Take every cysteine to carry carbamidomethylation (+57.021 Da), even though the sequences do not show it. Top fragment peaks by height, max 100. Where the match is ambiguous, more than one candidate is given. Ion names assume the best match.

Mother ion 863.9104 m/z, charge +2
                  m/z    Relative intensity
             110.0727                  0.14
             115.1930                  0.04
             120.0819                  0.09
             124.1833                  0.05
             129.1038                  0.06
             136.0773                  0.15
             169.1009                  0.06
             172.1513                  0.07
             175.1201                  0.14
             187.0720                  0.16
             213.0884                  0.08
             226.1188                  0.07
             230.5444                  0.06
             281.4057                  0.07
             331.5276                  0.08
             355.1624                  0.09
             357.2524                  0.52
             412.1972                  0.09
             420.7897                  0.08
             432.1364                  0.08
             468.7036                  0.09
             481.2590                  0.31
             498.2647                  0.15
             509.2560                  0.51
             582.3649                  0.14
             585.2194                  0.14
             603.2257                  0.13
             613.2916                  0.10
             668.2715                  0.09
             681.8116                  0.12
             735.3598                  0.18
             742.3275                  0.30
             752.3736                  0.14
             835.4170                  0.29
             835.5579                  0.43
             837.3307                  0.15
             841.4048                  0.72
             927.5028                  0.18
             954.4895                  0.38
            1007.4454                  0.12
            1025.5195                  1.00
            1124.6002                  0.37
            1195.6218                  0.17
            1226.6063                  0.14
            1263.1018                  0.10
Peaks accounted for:
y1	175.1201
y3	498.2647
y4	613.2916
y5	742.3275
y6	841.4048
y7	954.4895
y8	1025.5195
y9	1124.6002
y10	1195.6218
b6	603.2257
b6-H2O	585.2194
internal GE	187.0720
imm. H	110.0727
Candidate: ESGEEAVALVEDWHR, probability 99%
Modified residues: none
Molecular formula: C74H111N21O27
Calculated monoisotopic mass: 1725.7958 Da
Protein match: Zinc finger and SCAN domain-containing protein 20 (ZSCAN20, P17040)
Residues: 117-131
Organism: Homo sapiens
Precursor neutral mass: 1725.806 Da

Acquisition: This sample is of Homo sapiens origin. MS/MS fragmentation: HCD.